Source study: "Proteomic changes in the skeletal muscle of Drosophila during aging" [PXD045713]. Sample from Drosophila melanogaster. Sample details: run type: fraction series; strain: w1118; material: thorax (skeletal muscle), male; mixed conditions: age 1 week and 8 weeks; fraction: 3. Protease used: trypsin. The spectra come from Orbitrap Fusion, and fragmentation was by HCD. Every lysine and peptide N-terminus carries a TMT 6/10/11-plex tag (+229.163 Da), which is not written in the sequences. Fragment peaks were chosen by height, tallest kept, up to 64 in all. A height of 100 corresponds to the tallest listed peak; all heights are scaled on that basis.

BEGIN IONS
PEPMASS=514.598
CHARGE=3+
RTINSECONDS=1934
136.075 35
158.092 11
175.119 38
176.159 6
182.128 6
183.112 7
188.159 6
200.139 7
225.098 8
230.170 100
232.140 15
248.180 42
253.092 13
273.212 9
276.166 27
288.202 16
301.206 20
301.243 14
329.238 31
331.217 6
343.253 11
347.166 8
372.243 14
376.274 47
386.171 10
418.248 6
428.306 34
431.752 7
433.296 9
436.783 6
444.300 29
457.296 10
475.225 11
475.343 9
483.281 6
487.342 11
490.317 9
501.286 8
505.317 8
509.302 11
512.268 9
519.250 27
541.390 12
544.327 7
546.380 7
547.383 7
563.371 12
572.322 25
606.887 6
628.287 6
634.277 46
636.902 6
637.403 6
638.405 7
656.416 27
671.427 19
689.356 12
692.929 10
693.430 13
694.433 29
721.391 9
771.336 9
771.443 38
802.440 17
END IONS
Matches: {"VVLDDHDNETR": "99%"}
PTMs: only the fixed ones
Explained intensity: 42%
Bonds covered: 9 of 10
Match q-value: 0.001
Protein's organism: Drosophila melanogaster
Precursor neutral mass: 1540.772 Da
Peak assignments: 158.092 -> y1-NH3; 175.119 -> y1; 230.170 -> intact tag; 276.166 -> y2; 301.243 -> a1; 329.238 -> b1; 386.171 -> y6²⁺; 428.306 -> b2; 512.268 -> b7²⁺; 519.250 -> y4; 541.390 -> b3; 634.277 -> y5; 638.405 -> b4-H2O; 656.416 -> b4; 771.336 -> y6; 771.443 -> b5